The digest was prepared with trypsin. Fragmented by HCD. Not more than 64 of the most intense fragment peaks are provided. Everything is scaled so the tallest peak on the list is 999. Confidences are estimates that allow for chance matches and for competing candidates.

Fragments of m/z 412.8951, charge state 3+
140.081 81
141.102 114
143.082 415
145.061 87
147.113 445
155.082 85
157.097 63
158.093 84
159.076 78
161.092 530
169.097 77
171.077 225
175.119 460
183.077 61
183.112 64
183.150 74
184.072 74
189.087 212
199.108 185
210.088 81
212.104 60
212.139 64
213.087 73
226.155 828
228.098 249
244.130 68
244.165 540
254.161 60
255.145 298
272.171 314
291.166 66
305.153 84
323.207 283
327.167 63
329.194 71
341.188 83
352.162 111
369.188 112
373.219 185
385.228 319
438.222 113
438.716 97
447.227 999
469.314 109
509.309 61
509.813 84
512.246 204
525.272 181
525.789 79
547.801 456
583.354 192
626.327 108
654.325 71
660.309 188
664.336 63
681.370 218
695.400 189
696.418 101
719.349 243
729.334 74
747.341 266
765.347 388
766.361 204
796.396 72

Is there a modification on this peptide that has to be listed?
No, there is none to report.

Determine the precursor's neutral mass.
1235.663 Da, from (m/z − 1.00728) × 3.

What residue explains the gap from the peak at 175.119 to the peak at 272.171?
Subtraction gives 97.052, which matches the residue mass of proline (P) (97.053).

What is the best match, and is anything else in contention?
AAPREEPLTPR
Estimated probability: 0.99

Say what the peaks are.
143.082 b2+
158.093 y1-NH3+
175.119 y1+
212.139 a3+
254.161 y2-H2O+
255.145 y2-NH3+
272.171 y2+
373.219 y3+
512.246 int. PREE
525.272 b5+
547.801 y9++
583.354 y5+
626.327 a6+
654.325 b6+

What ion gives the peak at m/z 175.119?
At m/z 175.119: y1+, corresponding to the last residue (R), charge 1+.

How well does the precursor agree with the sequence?
Calculated m/z: 412.8947; error: +1.0 ppm.